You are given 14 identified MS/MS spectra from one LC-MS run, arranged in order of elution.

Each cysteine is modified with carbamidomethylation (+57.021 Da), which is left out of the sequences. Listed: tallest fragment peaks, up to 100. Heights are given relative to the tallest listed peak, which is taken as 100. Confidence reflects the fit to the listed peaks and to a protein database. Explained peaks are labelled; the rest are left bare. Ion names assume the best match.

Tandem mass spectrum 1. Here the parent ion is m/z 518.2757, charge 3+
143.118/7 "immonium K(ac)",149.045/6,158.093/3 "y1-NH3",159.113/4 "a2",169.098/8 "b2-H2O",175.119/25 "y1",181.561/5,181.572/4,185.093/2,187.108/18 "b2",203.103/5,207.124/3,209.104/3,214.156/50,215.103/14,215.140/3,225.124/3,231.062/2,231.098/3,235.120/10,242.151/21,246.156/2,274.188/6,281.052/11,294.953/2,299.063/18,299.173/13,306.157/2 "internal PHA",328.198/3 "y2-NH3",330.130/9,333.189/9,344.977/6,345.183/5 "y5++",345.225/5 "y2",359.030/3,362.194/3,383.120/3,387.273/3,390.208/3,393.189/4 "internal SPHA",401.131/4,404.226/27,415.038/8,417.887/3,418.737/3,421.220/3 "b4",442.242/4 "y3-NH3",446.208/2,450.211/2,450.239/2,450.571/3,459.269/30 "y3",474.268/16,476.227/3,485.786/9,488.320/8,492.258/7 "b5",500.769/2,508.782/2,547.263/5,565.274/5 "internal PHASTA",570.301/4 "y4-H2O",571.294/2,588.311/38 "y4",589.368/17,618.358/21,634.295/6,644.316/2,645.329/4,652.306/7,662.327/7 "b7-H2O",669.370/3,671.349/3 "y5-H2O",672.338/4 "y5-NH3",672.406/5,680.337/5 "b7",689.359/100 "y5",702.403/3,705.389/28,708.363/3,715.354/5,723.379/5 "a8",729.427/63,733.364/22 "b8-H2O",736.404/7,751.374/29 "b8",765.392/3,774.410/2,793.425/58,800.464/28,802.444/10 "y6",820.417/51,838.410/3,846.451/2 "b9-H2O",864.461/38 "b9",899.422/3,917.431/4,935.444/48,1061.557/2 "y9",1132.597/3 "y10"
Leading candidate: VSPHASTAITENK[+42.0106]R
ID confidence: very strong, 99%
Close rivals: none
Calculated monoisotopic mass: 1551.8005 Da; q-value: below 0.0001; Neutral mass: 1551.805 Da
Probable second peptide in the scan: VDDSTLASAR (2+, m/z 517.76): 215.103 -> b2; 246.156 -> y2; 330.130 -> b3; 333.189 -> y3; 404.226 -> y4; 618.358 -> y6; 705.389 -> y7; 820.417 -> y8; 935.444 -> y9

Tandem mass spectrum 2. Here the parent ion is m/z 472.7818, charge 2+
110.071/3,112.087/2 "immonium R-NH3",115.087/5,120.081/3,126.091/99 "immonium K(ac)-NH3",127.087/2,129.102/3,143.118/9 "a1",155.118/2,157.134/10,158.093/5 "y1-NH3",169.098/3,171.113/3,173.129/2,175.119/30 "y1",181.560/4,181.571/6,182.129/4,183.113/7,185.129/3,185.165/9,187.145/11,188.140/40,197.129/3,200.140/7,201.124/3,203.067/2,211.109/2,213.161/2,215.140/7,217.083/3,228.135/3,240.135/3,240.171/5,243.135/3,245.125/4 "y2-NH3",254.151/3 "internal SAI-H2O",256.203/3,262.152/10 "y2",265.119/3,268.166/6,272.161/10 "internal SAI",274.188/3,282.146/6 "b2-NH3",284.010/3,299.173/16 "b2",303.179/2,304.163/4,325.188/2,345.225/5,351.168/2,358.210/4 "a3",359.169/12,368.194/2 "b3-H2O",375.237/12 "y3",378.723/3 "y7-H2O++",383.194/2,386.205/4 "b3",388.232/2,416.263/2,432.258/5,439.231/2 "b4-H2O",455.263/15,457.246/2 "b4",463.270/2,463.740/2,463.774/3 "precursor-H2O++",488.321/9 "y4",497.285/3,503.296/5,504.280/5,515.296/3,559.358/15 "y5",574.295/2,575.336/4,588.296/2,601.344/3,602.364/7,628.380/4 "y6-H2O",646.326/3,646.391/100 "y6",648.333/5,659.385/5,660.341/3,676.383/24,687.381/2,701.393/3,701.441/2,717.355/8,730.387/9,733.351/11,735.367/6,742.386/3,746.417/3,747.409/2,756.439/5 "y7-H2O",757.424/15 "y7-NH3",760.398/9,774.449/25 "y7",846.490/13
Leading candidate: K[+42.0106]QSAIISR
ID confidence: very strong, 99%
Close rivals: none
Calculated monoisotopic mass: 943.5451 Da; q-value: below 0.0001; Neutral mass: 943.549 Da

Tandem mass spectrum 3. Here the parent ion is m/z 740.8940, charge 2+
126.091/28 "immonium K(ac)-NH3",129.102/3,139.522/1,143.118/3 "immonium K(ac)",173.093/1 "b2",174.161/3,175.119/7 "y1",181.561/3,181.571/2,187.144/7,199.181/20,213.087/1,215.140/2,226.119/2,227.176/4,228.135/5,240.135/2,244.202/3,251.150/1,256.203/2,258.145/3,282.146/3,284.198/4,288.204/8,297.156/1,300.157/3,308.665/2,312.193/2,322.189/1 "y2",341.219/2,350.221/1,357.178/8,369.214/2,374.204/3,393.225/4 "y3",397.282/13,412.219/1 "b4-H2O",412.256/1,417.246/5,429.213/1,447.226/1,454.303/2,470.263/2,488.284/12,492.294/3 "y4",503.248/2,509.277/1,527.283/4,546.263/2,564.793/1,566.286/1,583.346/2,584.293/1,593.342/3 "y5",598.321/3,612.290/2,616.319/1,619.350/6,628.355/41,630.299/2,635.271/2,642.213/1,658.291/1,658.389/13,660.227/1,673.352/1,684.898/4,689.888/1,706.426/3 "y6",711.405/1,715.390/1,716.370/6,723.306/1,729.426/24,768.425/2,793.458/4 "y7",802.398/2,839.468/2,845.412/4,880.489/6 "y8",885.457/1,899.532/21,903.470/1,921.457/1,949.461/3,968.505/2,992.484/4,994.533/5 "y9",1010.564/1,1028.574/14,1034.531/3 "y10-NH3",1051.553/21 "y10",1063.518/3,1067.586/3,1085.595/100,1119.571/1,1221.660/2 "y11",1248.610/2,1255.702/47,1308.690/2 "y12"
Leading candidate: ATSK[+42.0106]GNSSLTVAFR
ID confidence: strong, 90%
Close rivals: none
Calculated monoisotopic mass: 1479.7682 Da; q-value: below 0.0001; Neutral mass: 1479.773 Da

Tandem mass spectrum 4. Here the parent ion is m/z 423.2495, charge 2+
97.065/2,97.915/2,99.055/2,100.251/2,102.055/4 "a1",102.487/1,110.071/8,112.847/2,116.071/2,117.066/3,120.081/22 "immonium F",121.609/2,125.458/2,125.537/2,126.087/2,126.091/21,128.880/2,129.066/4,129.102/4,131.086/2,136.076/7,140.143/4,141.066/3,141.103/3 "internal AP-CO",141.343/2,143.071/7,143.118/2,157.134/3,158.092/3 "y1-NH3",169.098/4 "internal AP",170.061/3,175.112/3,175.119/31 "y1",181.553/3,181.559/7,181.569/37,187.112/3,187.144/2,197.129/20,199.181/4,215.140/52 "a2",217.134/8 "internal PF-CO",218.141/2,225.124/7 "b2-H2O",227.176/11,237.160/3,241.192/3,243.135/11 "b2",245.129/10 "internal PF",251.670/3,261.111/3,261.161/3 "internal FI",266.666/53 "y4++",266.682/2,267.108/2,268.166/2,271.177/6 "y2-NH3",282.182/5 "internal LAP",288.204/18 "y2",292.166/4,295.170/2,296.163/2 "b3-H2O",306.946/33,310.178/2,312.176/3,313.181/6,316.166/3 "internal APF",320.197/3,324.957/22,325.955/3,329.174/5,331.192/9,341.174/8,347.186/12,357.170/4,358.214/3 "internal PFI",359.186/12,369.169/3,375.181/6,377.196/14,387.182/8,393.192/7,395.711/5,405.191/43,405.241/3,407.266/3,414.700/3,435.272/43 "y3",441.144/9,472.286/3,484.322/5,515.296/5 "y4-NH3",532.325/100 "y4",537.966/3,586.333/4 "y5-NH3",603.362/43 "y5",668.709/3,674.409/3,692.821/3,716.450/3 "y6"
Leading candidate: ELAPFIR
ID confidence: very strong, 99%
Close rivals: none
Calculated monoisotopic mass: 844.4807 Da; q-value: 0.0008; Neutral mass: 844.484 Da

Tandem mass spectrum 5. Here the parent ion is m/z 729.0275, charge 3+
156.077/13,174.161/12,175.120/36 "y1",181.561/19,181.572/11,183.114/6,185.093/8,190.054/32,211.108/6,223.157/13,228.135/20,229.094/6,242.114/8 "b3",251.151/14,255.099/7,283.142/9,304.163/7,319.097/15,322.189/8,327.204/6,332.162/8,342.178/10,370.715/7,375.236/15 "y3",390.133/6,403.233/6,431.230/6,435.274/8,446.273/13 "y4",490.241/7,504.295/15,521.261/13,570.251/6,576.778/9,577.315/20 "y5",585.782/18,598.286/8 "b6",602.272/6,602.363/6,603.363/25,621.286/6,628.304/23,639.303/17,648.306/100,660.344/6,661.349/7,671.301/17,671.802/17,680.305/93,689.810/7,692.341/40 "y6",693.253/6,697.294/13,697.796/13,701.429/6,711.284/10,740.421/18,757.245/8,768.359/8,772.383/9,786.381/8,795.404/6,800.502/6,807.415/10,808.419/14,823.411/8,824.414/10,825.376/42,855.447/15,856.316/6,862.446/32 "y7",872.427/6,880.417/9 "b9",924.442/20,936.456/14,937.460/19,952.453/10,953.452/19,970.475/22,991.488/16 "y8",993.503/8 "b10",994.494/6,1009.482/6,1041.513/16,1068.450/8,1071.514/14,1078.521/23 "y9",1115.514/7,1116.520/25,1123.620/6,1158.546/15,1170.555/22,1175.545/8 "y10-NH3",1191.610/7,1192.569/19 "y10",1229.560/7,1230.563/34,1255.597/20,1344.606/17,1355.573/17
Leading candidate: GPSINEPANLNSEK[+42.0106]DMASLR
ID confidence: very strong, 99%
Close rivals: none
Calculated monoisotopic mass: 2184.0481 Da; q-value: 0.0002; Neutral mass: 2184.061 Da

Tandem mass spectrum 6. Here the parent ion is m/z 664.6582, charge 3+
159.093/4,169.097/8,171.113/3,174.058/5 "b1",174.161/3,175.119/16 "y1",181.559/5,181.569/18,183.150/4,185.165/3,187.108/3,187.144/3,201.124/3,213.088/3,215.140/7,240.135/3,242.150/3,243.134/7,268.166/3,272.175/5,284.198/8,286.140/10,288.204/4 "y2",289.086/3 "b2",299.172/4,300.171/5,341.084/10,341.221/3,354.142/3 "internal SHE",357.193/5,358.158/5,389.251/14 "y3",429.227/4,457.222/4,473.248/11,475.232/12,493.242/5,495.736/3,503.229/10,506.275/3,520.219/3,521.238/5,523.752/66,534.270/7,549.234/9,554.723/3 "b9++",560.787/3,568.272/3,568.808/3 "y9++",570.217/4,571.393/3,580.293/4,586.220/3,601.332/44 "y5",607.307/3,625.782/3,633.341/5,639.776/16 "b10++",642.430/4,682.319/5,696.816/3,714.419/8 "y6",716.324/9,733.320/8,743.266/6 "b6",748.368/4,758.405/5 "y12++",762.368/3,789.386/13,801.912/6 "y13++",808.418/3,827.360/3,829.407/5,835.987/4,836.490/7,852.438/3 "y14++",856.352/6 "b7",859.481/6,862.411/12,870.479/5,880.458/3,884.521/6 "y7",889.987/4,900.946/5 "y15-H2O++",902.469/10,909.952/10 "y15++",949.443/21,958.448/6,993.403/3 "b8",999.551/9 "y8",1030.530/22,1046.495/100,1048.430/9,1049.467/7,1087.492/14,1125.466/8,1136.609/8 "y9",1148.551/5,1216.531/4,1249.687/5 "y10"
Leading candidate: [+42.0106]-MDTSHEIHDK[+42.0106]IPDTLR
ID confidence: very strong, 99%
Close rivals: none
Calculated monoisotopic mass: 1990.9418 Da; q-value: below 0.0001; Neutral mass: 1990.953 Da

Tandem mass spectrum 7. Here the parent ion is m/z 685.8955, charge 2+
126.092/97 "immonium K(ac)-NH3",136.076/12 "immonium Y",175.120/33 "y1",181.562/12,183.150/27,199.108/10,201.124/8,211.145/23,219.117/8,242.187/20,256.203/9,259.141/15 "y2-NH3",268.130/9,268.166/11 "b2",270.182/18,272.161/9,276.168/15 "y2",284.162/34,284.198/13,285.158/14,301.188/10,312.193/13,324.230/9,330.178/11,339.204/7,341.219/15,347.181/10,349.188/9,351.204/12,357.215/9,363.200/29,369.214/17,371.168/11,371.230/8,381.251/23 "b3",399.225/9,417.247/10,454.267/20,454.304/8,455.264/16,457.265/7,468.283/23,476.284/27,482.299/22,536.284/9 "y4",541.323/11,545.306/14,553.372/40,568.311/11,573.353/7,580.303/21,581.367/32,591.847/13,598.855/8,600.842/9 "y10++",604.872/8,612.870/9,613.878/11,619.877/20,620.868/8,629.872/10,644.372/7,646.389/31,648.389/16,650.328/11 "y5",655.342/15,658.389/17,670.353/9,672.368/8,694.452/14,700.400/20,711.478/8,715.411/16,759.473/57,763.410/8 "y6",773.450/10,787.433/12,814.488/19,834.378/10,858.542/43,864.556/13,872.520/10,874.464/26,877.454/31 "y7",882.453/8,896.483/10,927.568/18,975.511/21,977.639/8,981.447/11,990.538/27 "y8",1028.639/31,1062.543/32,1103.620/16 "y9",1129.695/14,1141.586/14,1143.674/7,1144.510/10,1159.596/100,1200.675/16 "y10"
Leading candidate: K[+42.0106]PLININPYTR
ID confidence: strong, 90%
Close rivals: none
Calculated monoisotopic mass: 1369.7718 Da; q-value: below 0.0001; Neutral mass: 1369.776 Da

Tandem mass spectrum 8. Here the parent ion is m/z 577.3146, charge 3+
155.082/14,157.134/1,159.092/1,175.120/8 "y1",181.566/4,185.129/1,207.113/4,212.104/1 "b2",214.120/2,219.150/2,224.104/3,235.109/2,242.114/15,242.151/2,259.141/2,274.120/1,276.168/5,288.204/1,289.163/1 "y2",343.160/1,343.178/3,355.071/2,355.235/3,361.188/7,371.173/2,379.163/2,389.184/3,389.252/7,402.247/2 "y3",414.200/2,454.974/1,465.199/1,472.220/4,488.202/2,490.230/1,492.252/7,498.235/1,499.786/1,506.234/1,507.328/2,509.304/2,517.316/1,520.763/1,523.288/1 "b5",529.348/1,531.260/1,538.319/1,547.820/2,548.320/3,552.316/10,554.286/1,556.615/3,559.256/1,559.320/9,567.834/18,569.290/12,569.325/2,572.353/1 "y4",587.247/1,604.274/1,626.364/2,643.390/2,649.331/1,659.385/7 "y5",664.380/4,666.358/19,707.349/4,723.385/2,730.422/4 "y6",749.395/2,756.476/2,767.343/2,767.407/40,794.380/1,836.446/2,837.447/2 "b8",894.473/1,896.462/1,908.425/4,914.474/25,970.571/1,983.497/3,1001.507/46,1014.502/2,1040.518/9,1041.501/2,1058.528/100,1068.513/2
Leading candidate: NPTPLLSNYASK[+42.0106]INR
ID confidence: strong, 90%
Close rivals: none
Calculated monoisotopic mass: 1728.9159 Da; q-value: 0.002; Neutral mass: 1728.922 Da

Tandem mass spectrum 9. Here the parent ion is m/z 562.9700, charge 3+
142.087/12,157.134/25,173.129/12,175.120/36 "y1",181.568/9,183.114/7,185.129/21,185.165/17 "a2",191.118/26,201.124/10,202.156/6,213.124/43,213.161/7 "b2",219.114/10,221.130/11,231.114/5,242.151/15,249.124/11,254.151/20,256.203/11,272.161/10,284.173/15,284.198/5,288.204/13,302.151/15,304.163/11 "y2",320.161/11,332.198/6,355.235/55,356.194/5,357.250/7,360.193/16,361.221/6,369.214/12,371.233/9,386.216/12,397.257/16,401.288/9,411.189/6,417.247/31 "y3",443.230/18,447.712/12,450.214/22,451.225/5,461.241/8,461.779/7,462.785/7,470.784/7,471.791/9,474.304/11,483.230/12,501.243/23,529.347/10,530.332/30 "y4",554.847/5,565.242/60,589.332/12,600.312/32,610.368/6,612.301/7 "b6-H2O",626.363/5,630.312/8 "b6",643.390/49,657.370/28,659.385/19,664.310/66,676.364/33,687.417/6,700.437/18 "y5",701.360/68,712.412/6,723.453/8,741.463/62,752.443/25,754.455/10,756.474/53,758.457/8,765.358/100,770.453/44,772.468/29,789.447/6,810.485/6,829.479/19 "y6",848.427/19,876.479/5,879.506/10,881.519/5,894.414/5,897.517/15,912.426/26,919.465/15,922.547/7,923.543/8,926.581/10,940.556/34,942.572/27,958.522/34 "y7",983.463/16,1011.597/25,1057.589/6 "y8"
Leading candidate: LVTDNSVEEK[+42.0106]ILER
ID confidence: strong, 90%
Close rivals: none
Calculated monoisotopic mass: 1685.8836 Da; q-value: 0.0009; Neutral mass: 1685.888 Da

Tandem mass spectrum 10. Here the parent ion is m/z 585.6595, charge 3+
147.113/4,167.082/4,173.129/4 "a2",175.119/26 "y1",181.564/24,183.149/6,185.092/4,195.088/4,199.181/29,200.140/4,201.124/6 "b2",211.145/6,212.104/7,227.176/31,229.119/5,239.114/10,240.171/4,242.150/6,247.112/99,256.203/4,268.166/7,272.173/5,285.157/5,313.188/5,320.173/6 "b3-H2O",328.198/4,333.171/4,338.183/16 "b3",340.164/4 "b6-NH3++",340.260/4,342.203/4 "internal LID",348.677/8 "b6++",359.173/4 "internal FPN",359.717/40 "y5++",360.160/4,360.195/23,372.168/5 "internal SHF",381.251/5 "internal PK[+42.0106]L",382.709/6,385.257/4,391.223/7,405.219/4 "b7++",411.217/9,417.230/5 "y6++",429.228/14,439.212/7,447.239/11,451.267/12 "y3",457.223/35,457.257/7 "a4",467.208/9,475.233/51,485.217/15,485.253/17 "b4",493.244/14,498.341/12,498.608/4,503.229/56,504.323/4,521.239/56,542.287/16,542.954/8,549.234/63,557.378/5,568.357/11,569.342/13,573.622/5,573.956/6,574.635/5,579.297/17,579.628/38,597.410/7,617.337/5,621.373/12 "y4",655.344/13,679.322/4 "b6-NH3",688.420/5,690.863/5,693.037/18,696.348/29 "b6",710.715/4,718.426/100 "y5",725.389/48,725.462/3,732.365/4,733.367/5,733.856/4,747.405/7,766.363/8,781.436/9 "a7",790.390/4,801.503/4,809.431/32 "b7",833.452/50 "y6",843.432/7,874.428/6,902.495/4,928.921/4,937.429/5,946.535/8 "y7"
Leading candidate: ISHFPNLIDPK[+42.0106]LYR
ID confidence: very strong, 99%
Close rivals: none
Calculated monoisotopic mass: 1753.9515 Da; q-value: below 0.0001; Neutral mass: 1753.957 Da

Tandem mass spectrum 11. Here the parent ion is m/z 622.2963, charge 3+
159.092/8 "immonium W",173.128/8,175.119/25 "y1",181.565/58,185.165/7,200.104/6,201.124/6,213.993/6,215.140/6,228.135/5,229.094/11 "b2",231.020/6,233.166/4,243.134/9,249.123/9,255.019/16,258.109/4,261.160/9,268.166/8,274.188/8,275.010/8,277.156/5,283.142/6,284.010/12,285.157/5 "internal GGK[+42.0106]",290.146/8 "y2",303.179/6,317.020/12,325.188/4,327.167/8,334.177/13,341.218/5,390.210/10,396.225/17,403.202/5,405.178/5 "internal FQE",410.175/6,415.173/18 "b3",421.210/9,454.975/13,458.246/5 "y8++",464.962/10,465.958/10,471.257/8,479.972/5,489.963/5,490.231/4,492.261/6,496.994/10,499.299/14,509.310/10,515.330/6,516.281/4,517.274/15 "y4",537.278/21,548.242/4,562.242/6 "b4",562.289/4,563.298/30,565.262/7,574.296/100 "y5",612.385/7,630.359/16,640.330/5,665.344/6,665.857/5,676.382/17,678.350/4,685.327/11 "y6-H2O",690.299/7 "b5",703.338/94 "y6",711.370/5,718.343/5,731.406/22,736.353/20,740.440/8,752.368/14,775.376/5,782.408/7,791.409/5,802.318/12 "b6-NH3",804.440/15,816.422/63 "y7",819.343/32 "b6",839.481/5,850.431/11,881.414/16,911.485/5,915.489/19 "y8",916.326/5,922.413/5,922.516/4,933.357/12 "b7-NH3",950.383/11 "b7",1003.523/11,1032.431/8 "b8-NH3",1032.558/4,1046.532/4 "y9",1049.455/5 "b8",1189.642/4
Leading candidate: NNWFQEMVIEGGK[+42.0106]DR
ID confidence: very strong, 99%
Close rivals: none
Calculated monoisotopic mass: 1863.8574 Da; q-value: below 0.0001; Neutral mass: 1863.867 Da

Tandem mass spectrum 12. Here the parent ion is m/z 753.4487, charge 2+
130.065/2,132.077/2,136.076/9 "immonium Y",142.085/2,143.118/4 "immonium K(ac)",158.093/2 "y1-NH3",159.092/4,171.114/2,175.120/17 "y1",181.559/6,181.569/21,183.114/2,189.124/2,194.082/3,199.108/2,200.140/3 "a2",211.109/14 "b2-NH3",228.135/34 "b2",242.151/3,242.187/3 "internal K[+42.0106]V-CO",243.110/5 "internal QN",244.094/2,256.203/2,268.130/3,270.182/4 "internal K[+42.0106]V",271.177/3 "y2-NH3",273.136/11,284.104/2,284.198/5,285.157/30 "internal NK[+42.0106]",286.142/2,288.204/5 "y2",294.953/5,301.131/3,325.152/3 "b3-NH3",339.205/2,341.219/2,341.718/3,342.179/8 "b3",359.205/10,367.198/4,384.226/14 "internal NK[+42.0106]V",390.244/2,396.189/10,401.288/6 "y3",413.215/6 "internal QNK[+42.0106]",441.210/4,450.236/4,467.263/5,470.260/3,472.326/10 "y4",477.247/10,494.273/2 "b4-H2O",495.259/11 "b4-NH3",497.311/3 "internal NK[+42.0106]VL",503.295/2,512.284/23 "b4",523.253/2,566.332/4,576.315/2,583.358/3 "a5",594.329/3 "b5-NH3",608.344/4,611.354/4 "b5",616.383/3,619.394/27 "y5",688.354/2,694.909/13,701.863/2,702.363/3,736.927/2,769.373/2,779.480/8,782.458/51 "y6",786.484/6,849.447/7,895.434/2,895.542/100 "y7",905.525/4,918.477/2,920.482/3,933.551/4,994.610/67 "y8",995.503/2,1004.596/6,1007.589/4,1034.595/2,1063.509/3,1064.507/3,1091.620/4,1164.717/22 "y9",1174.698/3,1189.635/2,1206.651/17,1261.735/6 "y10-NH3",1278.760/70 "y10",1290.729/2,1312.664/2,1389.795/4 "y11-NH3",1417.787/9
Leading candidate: VQNK[+42.0106]VLYFALIR
ID confidence: very strong, 99%
Close rivals: none
Calculated monoisotopic mass: 1504.8766 Da; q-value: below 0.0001; Neutral mass: 1504.883 Da

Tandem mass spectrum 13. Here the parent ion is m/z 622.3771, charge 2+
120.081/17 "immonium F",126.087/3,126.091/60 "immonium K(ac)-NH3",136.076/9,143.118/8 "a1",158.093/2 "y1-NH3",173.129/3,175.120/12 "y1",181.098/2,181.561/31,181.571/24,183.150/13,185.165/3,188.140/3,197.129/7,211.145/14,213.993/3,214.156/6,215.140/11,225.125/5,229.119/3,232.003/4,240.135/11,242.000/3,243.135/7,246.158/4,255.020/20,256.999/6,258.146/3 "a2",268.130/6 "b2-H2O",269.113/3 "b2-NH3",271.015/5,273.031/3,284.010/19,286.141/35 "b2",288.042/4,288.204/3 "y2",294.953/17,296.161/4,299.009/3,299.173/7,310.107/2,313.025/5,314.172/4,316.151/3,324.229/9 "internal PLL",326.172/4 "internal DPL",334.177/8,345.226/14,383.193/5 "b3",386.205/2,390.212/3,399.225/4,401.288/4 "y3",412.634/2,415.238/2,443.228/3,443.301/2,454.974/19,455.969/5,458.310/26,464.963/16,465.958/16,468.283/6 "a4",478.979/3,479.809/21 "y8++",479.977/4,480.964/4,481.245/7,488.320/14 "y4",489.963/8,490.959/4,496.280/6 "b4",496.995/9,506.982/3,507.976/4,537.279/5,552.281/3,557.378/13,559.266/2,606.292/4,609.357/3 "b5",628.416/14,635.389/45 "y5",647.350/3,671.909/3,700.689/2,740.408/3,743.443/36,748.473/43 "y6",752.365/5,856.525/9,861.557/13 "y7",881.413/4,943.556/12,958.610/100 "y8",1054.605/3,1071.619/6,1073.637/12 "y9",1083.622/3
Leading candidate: K[+42.0106]DPLLFSILR
ID confidence: very strong, 99%
Close rivals: none
Calculated monoisotopic mass: 1242.7336 Da; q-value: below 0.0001; Neutral mass: 1242.740 Da

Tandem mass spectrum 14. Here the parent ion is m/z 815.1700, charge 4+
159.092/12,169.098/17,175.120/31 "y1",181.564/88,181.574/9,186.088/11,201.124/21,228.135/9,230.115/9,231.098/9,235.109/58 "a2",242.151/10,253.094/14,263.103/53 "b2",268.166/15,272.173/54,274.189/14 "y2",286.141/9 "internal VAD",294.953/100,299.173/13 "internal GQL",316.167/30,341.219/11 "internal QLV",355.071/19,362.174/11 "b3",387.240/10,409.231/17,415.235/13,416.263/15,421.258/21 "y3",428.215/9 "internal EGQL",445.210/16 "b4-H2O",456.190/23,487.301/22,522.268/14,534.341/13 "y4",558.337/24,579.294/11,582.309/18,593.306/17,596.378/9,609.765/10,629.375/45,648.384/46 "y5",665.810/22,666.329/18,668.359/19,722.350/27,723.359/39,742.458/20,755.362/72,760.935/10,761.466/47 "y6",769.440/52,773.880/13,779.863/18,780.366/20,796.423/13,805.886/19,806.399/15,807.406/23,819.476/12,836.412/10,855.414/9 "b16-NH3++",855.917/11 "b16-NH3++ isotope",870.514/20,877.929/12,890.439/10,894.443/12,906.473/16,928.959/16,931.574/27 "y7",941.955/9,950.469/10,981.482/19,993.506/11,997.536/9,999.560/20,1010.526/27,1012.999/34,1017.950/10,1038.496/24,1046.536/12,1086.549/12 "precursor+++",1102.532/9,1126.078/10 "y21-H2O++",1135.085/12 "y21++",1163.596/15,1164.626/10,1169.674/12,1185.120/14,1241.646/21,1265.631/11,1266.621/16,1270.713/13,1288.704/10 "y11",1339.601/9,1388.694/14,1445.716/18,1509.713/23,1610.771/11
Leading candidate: DFVTEGQLVVADIHSDGSVGDGQK[+42.0106]LNLFVR
ID confidence: strong, 90%
Close rivals: none
Calculated monoisotopic mass: 3256.6364 Da; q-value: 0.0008; Neutral mass: 3256.651 Da

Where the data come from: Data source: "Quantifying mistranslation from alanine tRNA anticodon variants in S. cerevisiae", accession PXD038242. In terms of species, the sample is from Saccharomyces cerevisiae. Bead-beating lysis, reduction/alkylation, LysC digestion (or Sulfo-NHS acetylation plus trypsin for Lys variants), C18 stage-tip desalting; C18 nanoLC 95-min gradient, Orbitrap Eclipse data-dependent HCD MS/MS. Sample conditions: material: cells; medium: medium lacking leucine and uracil. The proteins underwent trypsin digestion. Instrument = Orbitrap Eclipse; fragmentation = HCD.